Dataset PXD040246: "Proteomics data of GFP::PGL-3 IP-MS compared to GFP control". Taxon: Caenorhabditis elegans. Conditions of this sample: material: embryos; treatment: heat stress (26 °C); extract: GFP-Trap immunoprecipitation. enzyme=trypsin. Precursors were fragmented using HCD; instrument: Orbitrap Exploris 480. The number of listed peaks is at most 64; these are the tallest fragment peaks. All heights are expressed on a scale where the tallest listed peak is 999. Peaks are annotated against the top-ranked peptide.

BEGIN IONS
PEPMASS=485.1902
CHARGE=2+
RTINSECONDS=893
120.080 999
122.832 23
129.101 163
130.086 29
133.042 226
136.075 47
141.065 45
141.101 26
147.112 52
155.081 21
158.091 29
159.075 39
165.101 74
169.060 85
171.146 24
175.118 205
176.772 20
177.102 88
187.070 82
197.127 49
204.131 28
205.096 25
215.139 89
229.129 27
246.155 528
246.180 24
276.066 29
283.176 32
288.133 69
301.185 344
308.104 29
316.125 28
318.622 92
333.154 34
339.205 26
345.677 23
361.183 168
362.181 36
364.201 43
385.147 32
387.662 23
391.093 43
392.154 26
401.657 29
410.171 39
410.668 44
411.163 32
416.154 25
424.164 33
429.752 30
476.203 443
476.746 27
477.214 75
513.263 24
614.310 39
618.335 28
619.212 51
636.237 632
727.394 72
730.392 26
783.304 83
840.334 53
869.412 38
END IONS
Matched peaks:
mz,ion
175.118,y(1)
246.155,y(2)
361.183,y(3)
476.203,y(4)
636.237,y(5)
318.622,y(5)^2
783.304,y(6)
392.154,y(6)^2
187.070,b(2)
158.091,y(1)-17
229.129,y(2)-17
619.212,y(5)-17
169.060,b(2)-18
316.125,b(3)-18
159.075,a(2)
177.102,GF-28 internal
205.096,GF internal
308.104,FC(+57.02) internal
120.080,imm(F)
133.042,imm(C(cam))
Interpretation: EGFC(+57.02)DDAR - 99%
Formula: C38H56N12O16S | Backbone bonds with an ion: 6 of 7 | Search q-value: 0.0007 | Protein match: Cullin-5 (cul-5, Q23639) | Position in protein: 340-347 | Neutral mass: 968.366 Da